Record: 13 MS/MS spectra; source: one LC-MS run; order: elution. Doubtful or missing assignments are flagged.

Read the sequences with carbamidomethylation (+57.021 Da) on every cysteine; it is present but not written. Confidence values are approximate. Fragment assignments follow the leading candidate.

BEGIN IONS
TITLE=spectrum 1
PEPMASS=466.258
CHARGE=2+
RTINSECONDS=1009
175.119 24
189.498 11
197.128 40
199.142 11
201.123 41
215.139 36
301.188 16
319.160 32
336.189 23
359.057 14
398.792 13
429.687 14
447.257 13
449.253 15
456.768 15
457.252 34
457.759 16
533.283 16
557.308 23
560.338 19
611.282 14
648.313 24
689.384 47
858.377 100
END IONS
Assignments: none
Candidate peptides: no reliable match

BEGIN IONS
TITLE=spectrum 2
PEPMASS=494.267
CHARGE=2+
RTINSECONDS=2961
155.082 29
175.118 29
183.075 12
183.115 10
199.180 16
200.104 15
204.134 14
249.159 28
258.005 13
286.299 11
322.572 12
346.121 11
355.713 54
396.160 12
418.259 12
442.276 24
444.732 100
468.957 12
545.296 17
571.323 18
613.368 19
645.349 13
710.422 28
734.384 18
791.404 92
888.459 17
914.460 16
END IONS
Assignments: none
Candidate peptides: unassigned

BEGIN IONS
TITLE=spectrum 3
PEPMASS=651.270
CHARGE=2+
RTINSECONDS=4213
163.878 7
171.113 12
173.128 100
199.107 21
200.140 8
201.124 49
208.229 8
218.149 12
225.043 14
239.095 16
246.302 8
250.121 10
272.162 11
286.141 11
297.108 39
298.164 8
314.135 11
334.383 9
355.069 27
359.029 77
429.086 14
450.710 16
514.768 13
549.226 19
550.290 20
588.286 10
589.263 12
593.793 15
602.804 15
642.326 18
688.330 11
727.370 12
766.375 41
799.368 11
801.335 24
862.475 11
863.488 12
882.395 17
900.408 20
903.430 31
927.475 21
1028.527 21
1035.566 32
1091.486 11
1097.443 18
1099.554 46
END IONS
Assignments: none
Candidate peptides: no reliable match

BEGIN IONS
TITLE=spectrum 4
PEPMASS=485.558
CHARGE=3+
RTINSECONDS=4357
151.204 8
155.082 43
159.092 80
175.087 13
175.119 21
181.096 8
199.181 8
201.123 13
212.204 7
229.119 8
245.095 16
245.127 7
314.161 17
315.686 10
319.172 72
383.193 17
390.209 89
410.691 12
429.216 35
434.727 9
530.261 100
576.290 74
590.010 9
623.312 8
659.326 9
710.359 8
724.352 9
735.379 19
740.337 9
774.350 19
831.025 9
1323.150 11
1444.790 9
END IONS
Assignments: none
Candidate peptides: not identified

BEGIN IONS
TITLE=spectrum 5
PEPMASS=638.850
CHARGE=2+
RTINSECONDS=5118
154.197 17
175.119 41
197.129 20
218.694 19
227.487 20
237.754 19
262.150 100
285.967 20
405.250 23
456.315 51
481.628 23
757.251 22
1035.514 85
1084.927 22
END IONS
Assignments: 456.315 = y4; 1035.514 = y8; 405.250 = b3 +IKY
Candidate peptides:
  IKYWDDPVIK, 0.80

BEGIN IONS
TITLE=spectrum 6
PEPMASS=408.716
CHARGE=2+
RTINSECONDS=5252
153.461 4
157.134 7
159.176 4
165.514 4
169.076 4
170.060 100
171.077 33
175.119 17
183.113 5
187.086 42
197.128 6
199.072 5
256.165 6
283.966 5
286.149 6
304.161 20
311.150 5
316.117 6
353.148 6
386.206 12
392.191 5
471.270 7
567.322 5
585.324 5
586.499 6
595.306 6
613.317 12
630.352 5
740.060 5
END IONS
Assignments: none
Candidate peptides: unknown

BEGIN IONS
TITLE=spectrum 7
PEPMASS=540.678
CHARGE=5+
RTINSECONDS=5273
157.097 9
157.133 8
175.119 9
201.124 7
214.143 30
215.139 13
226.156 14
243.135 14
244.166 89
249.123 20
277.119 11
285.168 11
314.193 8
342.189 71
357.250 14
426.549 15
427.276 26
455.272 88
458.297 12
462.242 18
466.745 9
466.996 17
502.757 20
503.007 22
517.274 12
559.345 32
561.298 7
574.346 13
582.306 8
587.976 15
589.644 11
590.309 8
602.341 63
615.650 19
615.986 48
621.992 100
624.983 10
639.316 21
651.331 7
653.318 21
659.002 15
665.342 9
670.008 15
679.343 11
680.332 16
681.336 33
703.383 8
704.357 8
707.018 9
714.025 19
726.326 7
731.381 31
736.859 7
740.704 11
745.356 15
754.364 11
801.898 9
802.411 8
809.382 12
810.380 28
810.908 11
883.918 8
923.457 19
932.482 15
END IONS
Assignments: none
Candidate peptides: unknown

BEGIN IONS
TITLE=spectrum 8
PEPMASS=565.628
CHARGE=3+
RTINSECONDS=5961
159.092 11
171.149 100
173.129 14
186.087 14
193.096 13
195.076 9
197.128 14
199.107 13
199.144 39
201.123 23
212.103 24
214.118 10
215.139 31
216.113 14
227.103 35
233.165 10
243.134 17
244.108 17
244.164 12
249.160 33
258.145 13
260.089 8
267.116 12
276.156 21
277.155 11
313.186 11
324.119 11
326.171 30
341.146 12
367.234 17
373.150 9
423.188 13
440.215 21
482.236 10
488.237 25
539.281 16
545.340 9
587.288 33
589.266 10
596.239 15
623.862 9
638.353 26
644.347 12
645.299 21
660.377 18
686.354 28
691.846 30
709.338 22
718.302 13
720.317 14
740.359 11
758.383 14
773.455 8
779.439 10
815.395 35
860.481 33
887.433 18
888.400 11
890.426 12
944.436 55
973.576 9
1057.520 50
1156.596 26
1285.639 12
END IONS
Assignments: none
Candidate peptides: no confident match

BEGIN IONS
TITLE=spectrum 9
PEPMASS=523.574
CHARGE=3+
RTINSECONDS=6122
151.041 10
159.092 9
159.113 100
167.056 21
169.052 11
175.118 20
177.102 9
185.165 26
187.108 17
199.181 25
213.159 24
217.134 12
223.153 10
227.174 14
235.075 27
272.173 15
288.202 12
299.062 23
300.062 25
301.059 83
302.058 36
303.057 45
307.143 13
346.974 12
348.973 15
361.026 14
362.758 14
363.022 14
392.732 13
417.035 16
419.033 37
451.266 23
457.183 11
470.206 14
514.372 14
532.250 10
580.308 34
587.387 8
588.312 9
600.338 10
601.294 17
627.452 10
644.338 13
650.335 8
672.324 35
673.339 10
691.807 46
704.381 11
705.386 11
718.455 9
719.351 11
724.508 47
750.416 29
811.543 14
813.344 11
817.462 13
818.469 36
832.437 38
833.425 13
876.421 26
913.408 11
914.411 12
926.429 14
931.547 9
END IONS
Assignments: 307.143 = y2 +CK; 470.206 = y3 +Y; 813.344 = y6 +DLD; 926.429 = y7 +I; 532.250 = y8^2 +H; 691.807 = y11^2 +GFD; 187.108 = b2 +SV; 159.113 = a2
Candidate peptides:
  SVGFDHIDLDYCK, 0.80
Looks chimeric with: VRSEEAFGLEYLR/3 at m/z 523.61, with 175.118 = y1; 288.202 = y2; 451.266 = y3; 580.308 = y4; 601.294 = b5; 750.416 = y6; 876.421 = b8

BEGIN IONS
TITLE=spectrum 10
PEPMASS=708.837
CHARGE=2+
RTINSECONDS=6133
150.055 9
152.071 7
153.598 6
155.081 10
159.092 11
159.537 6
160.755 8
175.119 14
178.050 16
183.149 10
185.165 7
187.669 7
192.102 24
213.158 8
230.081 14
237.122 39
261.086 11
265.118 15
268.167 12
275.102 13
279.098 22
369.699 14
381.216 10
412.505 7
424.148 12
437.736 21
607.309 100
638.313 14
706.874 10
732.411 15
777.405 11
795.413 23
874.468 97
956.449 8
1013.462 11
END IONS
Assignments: none
Candidate peptides: not identified

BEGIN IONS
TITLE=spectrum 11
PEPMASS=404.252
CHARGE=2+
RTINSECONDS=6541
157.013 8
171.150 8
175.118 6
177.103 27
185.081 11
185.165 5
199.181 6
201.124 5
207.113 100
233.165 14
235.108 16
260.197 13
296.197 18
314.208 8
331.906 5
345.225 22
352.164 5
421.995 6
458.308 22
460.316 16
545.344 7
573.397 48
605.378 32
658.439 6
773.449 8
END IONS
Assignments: 260.197 = y2 +IK; 460.316 = y4 +SL; 573.397 = y5 +L; 235.108 = b2 +SF; 207.113 = a2; 201.124 = internal LS; 296.197 = internal LSL-18; 314.208 = internal LSL
Candidate peptides:
  SFLSLIK, 0.60
Looks chimeric with: GFFIIGR/2 at m/z 405.23, with 175.118 = y1; 345.225 = y3; 352.164 = b3; 458.308 = y4; 605.378 = y5

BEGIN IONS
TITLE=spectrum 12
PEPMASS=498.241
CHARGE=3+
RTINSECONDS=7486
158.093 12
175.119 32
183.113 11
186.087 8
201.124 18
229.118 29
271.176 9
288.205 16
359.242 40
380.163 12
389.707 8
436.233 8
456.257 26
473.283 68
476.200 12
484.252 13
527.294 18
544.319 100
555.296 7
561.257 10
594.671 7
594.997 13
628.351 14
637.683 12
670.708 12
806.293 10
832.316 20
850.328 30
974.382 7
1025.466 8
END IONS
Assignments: none
Candidate peptides: no peptide assigned

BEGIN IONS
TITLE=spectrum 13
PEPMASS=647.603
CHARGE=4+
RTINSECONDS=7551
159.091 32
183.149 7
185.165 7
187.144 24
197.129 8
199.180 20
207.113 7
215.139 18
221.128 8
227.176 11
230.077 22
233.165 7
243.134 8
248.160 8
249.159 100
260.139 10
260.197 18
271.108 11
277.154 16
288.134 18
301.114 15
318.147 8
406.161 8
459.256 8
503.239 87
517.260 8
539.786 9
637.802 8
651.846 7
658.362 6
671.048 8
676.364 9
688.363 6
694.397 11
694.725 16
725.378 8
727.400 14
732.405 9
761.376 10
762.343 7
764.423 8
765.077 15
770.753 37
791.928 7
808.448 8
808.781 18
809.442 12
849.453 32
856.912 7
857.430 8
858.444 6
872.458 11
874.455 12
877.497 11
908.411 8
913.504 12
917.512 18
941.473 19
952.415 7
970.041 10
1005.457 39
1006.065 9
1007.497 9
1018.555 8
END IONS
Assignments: none
Candidate peptides: not identified

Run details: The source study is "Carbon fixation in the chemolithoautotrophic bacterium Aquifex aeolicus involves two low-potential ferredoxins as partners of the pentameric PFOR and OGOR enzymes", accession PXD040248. The analysed material came from Aquifex aeolicus. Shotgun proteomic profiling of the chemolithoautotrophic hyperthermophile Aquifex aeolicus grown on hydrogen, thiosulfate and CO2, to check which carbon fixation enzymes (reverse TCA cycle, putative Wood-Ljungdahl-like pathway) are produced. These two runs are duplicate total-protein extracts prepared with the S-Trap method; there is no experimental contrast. Sample details: strain: VF5; material: cells; medium: SME mineral medium with H2/CO2 and thiosulfate; time: late exponential phase; extract: soluble fraction. The digestion used trypsin. Instrument and fragmentation method: Q Exactive, HCD.